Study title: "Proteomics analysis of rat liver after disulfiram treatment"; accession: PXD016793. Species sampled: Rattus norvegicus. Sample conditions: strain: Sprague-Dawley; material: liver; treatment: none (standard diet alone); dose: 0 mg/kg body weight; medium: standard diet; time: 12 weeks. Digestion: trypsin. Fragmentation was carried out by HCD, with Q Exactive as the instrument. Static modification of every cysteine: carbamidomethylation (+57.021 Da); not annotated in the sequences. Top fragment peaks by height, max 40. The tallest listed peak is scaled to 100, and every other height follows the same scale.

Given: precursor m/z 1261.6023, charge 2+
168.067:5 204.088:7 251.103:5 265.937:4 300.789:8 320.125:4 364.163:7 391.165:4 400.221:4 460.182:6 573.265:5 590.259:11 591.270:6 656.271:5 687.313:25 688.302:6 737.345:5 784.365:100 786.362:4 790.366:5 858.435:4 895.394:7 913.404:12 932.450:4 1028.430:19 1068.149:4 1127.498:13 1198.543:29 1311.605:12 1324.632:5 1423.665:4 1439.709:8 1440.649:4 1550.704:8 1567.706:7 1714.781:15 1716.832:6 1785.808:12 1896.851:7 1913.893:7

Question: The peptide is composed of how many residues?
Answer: Length: 23 residues.

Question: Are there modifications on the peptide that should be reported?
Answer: No, nothing to report.

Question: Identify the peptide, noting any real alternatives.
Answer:
1) SYSASIQAFQQIAVDEPPPEGCK (confidence 99%)

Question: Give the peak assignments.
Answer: b2 at 251.103, b3-18 at 320.125, y3 at 364.163, b4-18 at 391.165, y5 at 590.259, b6-18 at 591.270, y6 at 687.313, b7 at 737.345, y7 at 784.365, b8-18 at 790.366, y8-18 at 895.394, y8 at 913.404, y9 at 1028.430, y10 at 1127.498, y11 at 1198.543, y12 at 1311.605, b12 at 1324.632, y13 at 1439.709, y14-17 at 1550.704, y15 at 1714.781, y17-17 at 1896.851, y17 at 1913.893